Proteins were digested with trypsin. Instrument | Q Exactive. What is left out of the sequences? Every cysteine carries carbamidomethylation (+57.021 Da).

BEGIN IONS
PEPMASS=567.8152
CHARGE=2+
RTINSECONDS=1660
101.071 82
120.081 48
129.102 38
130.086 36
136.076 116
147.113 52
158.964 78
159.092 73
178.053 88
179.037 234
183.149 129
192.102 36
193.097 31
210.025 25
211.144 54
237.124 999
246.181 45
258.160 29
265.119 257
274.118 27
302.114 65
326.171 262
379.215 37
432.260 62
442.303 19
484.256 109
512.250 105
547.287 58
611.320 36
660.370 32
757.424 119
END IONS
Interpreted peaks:
129.102	y1-H2O
130.086	y1-NH3
136.076	Imm-Y
147.113	y1
159.092	Imm-W
183.149	internal IP-CO
211.144	internal IP
237.124	a2
246.181	y2
265.119	b2
274.118	internal DW-CO
302.114	internal DW
326.171	internal PID
379.215	y6^2
432.260	y3
512.250	internal PIDW
547.287	y4
611.320	internal PIDWV
660.370	y5
757.424	y6
Ranking:
- TYIPIDWVK (99%)
Elemental formula: C56H83N11O14
Bond coverage: 7 of 8
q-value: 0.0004